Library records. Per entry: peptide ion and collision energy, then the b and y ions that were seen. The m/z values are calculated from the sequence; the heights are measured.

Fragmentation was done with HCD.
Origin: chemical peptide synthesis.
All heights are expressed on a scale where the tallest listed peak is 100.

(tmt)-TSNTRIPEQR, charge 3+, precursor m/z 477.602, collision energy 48
<pre>
175.119 100% y1
303.178 80% y2
331.218 19% b1
395.224 57% b5^2
418.250 18% b2
432.220 13% y3
451.766 10% b6^2
529.273 68% y4
532.293 35% b3
564.814 7% b8^2
633.341 23% b4
642.357 16% y5
</pre>

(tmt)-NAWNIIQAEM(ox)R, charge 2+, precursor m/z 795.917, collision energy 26
<pre>
175.119 56% y1
322.154 89% y2
344.213 89% b1
415.250 97% b2
451.197 8% y3
522.234 12% y4
601.330 56% b3
650.293 20% y5
715.372 69% b4
828.457 100% b5
876.461 12% y7
941.541 81% b6
990.504 25% y8
1069.599 48% b7
1140.636 31% b8
1176.583 30% y9
1247.620 22% y10
1269.679 78% b9
</pre>

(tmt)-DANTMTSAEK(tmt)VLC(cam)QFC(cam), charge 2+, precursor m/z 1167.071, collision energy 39
<pre>
179.048 22% y1
326.117 11% y2
345.197 100% b1
416.234 34% b2
530.277 57% b3
631.325 47% b4
754.395 80% b10^2
762.365 31% b5
803.929 30% b11^2
860.471 24% b12^2
863.413 21% b6
940.487 11% b13^2
950.445 19% b7
1004.516 14% b14^2
1021.482 14% b8
1150.525 26% b9
1183.616 6% y7
1312.659 4% y8
1383.696 3% y9
1470.728 4% y10
1507.783 4% b10
</pre>

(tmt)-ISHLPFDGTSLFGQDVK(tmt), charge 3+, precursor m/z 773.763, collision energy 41
<pre>
284.176 15% b3^2
340.718 15% b4^2
343.254 19% b1
376.276 54% y1
389.245 6% b5^2
430.286 32% b2
462.779 5% b6^2
475.344 47% y2
520.292 16% b7^2
548.803 6% b8^2
567.345 100% b3
599.327 2% b9^2
612.345 2% y9^2
642.843 1% b10^2
680.429 70% b4
718.430 5% y4
775.451 24% y5
777.482 2% b5
922.520 13% y6
924.550 2% b6
1035.604 2% y7
1039.577 2% b7
1122.636 2% y8
</pre>

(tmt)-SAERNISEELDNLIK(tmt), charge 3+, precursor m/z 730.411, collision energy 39
<pre>
317.202 6% b1
337.195 13% b4^2
376.276 100% y1
388.239 6% b2
394.217 12% b5^2
450.759 4% b6^2
489.360 60% y2
494.275 7% b7^2
517.282 12% b3
558.796 22% b8^2
602.444 13% y3
623.317 40% b9^2
673.383 3% b4
679.859 12% b10^2
716.487 33% y4
737.373 80% b11^2
787.426 1% b5
794.394 47% b12^2
831.514 14% y5
850.936 12% b13^2
907.478 3% b14^2
937.015 1% y14^2
944.598 7% y6
1073.640 3% y7
1116.585 2% b8
1202.683 1% y8
1245.627 3% b9
1289.715 1% y9
1473.738 2% b11
</pre>

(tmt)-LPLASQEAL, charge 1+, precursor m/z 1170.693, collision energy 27
<pre>
343.254 66% b1
440.307 4% b2
460.240 1% y4
547.272 2% y5
553.391 28% b3
618.309 2% y6
624.428 47% b4
711.460 25% b5
828.446 100% y8
839.519 28% b6
968.561 57% b7
1039.599 50% b8
</pre>

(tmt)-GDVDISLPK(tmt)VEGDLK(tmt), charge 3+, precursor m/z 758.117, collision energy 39
<pre>
287.192 10% b1
376.276 57% y1
402.219 64% b2
489.360 65% y2
501.287 14% b3
604.387 7% y3
616.314 100% b4
661.408 27% y4
672.419 80% y8^2
692.416 29% b9^2
728.961 13% y9^2
729.398 20% b5
741.950 11% b10^2
772.477 16% y10^2
790.451 22% y5
806.472 14% b11^2
816.430 45% b6
829.019 26% y11^2
886.532 7% y12^2
889.519 15% y6
892.496 31% b13^2
929.514 24% b7
936.066 8% y13^2
1343.830 11% y8
</pre>

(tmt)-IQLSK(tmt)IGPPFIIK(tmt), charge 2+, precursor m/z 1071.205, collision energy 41
<pre>
343.254 55% b1
376.276 100% y1
471.313 86% b2
472.313 10% y6^2
489.360 61% y2
571.389 12% b6^2
584.397 37% b3
599.900 37% b7^2
602.444 29% y3
648.426 11% b8^2
671.429 41% b4
696.953 3% b9^2
735.994 3% y9^2
749.512 6% y4
770.487 27% b10^2
779.510 4% y10^2
827.029 7% b11^2
836.052 2% y11^2
846.565 26% y5
883.571 2% b12^2
900.082 4% y12^2
943.618 67% y6
1028.687 94% b5
1141.771 42% b6
1198.792 40% b7
1295.845 4% b8
1470.981 4% y9
1539.966 8% b10
1558.013 5% y10
1653.050 5% b11
1671.097 3% y11
1766.134 2% b12
</pre>

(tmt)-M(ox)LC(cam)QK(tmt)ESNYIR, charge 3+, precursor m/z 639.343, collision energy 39
<pre>
175.119 100% y1
288.203 8% y2
377.206 8% b1
451.266 7% y3
490.290 3% b2
565.309 11% y4
568.322 6% b5^2
569.825 5% y7^2
632.843 4% b6^2
633.854 16% y8^2
650.320 2% b3
652.341 25% y5
676.359 2% b7^2
713.869 12% y9^2
733.381 12% b8^2
770.411 20% y10^2
781.384 9% y6
814.912 3% b9^2
871.455 2% b10^2
1465.754 1% b8
</pre>

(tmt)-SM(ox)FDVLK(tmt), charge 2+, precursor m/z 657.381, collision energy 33
<pre>
317.202 47% b1
376.276 85% y1
464.238 12% b2
489.360 40% y2
588.428 100% y3
611.306 6% b3
703.455 19% y4
726.333 26% b4
825.401 9% b5
850.524 13% y5
938.485 7% b6
997.559 3% y6
</pre>

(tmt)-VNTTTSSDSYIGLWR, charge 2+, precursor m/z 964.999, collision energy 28
<pre>
175.119 50% y1
329.239 100% b1
894.483 100% y7
1035.516 100% b8
</pre>